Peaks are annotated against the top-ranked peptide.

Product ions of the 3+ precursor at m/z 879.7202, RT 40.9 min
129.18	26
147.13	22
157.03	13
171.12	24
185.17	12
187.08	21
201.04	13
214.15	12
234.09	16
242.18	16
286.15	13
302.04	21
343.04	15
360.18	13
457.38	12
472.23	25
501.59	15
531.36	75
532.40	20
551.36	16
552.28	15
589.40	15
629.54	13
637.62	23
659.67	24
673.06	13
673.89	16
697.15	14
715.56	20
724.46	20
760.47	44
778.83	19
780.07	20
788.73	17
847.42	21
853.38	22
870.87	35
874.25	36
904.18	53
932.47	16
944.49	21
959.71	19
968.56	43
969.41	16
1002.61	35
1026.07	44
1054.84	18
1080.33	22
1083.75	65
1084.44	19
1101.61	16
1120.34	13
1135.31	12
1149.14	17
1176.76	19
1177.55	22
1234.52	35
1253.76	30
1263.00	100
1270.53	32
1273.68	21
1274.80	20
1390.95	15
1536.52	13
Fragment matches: {"y1": 147.13, "y2": 234.09, "y5": 531.36, "y7": 760.47, "y9": 1002.61, "y10": 1101.61, "y10++": 551.36, "y12": 1273.68, "y12++": 637.62, "y13++": 673.06, "y14++": 724.46, "y16++": 853.38, "y17++": 904.18, "y18++": 968.56, "y19++": 1026.07, "y20++": 1083.75, "y22++": 1176.76, "y23++": 1234.52, "y24++": 1263.00, "b2": 171.12, "b3": 286.15, "b4": 343.04, "b5": 472.23, "b9": 932.47, "b15": 1536.52, "y1-H2O": 129.18, "y14-H2O++": 715.56, "y15-H2O++": 780.07, "y18-H2O++": 959.71, "y24-H2O++": 1253.76, "b13-H2O++": 673.89, "y5 M+1": 532.40, "y12 M+1": 1274.80}
Top hit: IGDGEDDETEECAGDVNQTKPSLSK
Probability correct: 99%
PTMs: none; Theoretical neutral mass: 2636.1395 Da; Error: -0.3 ppm; Bond coverage: 18 of 24; Precursor neutral mass: 2636.139 Da; Order not fixed by the main ion series: G14-D15, N17-Q18, T19-K20, P21-L23

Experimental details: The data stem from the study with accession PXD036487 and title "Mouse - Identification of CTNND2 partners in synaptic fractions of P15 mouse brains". The specimen is from Mus musculus. Recorded for this sample: strain: Swiss; material: brain synaptic membrane fraction; time: postnatal day 15. Protease: trypsin. Instrument: Orbitrap Fusion (fragmentation by HCD). Fragments were measured at unit resolution, so match them within 0.5 m/z.